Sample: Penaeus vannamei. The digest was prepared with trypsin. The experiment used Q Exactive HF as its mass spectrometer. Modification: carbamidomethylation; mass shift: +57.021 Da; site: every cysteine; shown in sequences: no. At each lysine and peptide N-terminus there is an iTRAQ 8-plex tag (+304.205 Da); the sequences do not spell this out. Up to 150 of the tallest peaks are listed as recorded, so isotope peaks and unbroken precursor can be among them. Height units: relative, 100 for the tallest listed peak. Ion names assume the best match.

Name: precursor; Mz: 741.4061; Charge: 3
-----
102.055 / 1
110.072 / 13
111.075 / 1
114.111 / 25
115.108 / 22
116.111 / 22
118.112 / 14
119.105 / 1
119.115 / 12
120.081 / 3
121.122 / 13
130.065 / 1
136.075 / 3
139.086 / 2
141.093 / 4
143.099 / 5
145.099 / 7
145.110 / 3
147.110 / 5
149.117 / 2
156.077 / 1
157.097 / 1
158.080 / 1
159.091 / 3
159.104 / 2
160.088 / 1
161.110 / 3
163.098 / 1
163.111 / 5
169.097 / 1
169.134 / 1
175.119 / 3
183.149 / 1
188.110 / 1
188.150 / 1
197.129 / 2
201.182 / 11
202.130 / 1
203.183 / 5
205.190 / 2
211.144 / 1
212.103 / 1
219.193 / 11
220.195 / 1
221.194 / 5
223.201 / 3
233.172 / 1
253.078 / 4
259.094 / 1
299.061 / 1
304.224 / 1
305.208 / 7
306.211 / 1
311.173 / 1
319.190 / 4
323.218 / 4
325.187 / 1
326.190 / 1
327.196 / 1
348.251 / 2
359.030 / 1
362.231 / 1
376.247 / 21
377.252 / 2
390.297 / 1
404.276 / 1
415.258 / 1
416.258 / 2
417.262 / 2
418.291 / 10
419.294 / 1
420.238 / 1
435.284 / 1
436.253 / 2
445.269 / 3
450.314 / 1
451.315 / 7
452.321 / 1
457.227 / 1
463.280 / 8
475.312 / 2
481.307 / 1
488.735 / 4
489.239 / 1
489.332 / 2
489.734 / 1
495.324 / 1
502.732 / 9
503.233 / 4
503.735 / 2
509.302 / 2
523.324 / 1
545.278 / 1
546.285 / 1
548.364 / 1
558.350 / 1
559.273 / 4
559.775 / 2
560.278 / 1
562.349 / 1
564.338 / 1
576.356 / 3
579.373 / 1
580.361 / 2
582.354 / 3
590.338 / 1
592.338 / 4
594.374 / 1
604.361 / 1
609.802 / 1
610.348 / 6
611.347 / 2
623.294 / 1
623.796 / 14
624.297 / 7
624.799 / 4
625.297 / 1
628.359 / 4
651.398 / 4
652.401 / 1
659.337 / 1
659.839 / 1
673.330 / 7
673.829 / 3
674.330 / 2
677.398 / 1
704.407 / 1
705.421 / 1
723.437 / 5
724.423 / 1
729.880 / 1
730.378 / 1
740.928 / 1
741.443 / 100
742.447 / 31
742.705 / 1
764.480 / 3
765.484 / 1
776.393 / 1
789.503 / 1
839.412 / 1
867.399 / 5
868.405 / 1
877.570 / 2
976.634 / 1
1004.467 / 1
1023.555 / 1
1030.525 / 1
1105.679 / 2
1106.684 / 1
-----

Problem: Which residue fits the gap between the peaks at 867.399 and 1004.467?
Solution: Gap 137.068: histidine (H), residue mass 137.059.

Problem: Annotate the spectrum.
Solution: 451.315 is y1 +K, 580.361 is y2 +E, 651.398 is y3 +A, 764.480 is y4 +L, 877.570 is y5 +I, 976.634 is y6 +V, 1105.679 is y7 +E, 436.253 is b1 +M, 867.399 is b5, 1004.467 is b6 +H, 502.732 is b6²⁺, 559.273 is b7²⁺ +I, 623.796 is b8²⁺ +E, 673.330 is b9²⁺ +V, 729.880 is b10²⁺ +I, 562.349 is y2-H2O, 102.055 is Imm-E, 110.072 is Imm-H, 114.111 is tag reporter, 115.108 is tag reporter, 116.111 is tag reporter, 118.112 is tag reporter, 119.105 is tag reporter, 119.115 is tag reporter, 121.122 is tag reporter, 111.075 is Imm-H iso1, 452.321 is y1 iso1, 503.233 is b6²⁺ iso1, 503.735 is b6²⁺ iso2, 559.775 is b7²⁺ iso1, 560.278 is b7²⁺ iso2, 624.297 is b8²⁺ iso1, 624.799 is b8²⁺ iso2, 625.297 is b8²⁺ iso3, 652.401 is y3 iso1, 673.829 is b9²⁺ iso1, 674.330 is b9²⁺ iso2, 730.378 is b10²⁺ iso1, 765.484 is y4 iso1, 868.405 is b5 iso1, 1106.684 is y7 iso1

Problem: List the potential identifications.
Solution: MSSPCHIEVILAEK
P(correct): 99%

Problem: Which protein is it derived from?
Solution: Large ribosomal subunit protein uL22 (C7M84_005505, A0A423THI6), residues 140 to 153.